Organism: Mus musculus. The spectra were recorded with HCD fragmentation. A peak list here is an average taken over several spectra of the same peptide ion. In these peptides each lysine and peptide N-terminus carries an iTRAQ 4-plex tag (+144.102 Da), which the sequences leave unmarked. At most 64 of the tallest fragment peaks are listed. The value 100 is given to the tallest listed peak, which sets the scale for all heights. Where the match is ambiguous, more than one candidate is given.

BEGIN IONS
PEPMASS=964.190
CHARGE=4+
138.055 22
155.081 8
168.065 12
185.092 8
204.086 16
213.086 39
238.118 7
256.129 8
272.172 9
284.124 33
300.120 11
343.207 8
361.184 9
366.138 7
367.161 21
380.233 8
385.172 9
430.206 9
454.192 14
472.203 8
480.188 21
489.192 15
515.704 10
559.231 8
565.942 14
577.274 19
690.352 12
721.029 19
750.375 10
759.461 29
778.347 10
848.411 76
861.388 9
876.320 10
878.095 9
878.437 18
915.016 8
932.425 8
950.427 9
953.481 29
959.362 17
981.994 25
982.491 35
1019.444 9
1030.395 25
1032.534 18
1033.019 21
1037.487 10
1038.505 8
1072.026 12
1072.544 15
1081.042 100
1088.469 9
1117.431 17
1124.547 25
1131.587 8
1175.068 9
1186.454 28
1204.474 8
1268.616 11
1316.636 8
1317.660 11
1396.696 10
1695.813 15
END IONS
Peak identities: y2 +PR = 272.172 | y3 +A = 343.207 | y6 +SGK = 759.461 | y6++ = 380.233 | y9 +QED = 1131.587 | y11 +QH = 1396.696 | y14 +PSD = 1695.813 | y14++ = 848.411 | y14+++ = 565.942 | y16++ +PL = 953.481 | y17++ +G = 981.994 | y19++ +PT = 1081.042 | y19+++ = 721.029 | y20++ +S = 1124.547 | y21++ +T = 1175.068 | y24++ +PDA = 1316.636 | y24+++ = 878.095 | b2 +TD = 361.184 | b6 = 876.320 | y11-NH3++ = 690.352 | y19-H2O++ = 1072.026 | b3-H3PO4 = 430.206 | b4-H3PO4 = 577.274 | b6-H3PO4 = 778.347 | b7-H2O = 959.362 | b8-H3PO4 = 950.427 | b8-H2O = 1030.395 | b9-H2O = 1117.431 | b10-H2O = 1204.474 | int(GP) = 155.081 | int(SP) = 185.092 | int(PD) = 213.086 | int(PTG-H2O) = 238.118 | int(PTG) = 256.129 | int(PDA) = 284.124 | int(SPD) = 300.120 | int(PDAT) = 385.172 | int(PDATS) = 472.203 | y24+++ isotope = 878.437 | y17++ isotope = 982.491 | y19-H2O++ isotope = 1072.544
Assignment: TDS(ph)FSNTASSPDATSPTGPLPSDQHQEDSGKAPR
Certainty: fairly high, 85%
Other possibilities: TDSFS(ph)NTASSPDATSPTGPLPSDQHQEDSGKAPR, very low, 5%; T(ph)DSFSNTASSPDATSPTGPLPSDQHQEDSGKAPR, very low, 5%
Localization is not certain.
Calculated mass: 3852.7319 Da | Taxon: Mus musculus | Order not fixed by the main ion series: T1-D2, S3-N6, T7-S10, P11-A13, P16-T17, P19-L20, P21-D23, Q24-H25, Q26-D28, S29-K31, P33-R34